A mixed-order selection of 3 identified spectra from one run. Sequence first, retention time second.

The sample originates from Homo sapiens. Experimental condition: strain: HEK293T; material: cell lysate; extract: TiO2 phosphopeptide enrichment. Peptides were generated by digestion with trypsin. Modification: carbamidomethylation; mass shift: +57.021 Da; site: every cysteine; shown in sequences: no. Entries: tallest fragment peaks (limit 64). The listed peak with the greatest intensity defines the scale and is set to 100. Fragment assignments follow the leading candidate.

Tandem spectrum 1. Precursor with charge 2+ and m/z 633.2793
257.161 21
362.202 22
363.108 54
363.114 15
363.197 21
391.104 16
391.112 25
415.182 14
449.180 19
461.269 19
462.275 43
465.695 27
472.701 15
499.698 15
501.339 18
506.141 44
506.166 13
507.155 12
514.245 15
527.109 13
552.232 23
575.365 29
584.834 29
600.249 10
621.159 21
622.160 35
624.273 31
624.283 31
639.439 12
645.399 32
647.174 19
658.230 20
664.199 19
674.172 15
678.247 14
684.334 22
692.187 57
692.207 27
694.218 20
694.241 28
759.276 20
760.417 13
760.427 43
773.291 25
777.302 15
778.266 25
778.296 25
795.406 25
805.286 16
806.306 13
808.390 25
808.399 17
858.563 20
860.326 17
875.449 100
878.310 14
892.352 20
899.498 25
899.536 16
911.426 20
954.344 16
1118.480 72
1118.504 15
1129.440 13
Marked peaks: 362.202 = y3, 461.269 = y4, 645.399 = y6, 760.417 = y7, 875.449 = y8, 1118.480 = y9, 391.104 = b2, 506.141 = b3, 621.159 = b4, 692.187 = b5, 805.286 = b6, 257.161 = y2-H2O, 674.172 = b5-H2O, 363.108 = a2, 664.199 = a5, 624.273 = parent-H2O^2+, 415.182 = DDAI internal
Ranked matches:
#1 FY[Phospho]DDAIVSQK (very strong)
Retention time: 26.9 min

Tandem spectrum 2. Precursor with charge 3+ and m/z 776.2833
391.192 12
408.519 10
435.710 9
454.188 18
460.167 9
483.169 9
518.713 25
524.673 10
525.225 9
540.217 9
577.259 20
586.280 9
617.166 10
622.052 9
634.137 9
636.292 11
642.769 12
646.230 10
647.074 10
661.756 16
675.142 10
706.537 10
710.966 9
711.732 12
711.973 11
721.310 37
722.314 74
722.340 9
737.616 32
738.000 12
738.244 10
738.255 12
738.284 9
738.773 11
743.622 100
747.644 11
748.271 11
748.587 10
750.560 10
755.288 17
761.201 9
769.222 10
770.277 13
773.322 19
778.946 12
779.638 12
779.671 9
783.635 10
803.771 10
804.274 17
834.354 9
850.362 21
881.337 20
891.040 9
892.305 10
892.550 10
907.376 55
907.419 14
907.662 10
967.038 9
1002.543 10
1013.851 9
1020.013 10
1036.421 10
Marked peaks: 391.192 = y3, 577.259 = y5, 721.310 = y7, 850.362 = y8, 907.376 = y9, 454.188 = y9^2+, 1036.421 = y10, 518.713 = y10^2+, 1013.851 = y18^2+, 586.280 = b6, 881.337 = b8, 524.673 = b9^2+, 803.771 = b14^2+, 661.756 = b12-H3PO4^2+, 743.622 = parent-H3PO4^3+, 770.277 = parent-H2O^3+, 804.274 = b14^2+ 13C
Ranked matches:
#1 KGDVEGS[Phospho]QS[Phospho]QDEGEGSGESER (very strong)
Retention time: 11.3 min

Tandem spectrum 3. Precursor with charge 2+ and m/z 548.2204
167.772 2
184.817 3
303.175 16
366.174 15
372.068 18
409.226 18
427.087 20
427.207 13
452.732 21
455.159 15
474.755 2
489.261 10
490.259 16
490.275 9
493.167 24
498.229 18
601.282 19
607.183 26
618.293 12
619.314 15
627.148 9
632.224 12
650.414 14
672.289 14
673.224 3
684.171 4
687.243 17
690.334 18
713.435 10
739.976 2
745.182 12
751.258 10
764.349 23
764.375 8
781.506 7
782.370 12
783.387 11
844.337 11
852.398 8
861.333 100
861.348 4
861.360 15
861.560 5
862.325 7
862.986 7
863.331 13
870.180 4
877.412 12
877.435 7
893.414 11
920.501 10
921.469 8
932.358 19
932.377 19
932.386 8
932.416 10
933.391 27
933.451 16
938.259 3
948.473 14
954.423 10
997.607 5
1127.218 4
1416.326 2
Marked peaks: 303.175 = y2, 489.261 = y3, 618.293 = y4, 861.333 = y5, 932.358 = y6, 607.183 = b4, 601.282 = y4-NH3
Ranked matches:
#1 YAY[Phospho]EWQR (very strong)
Retention time: 21.6 min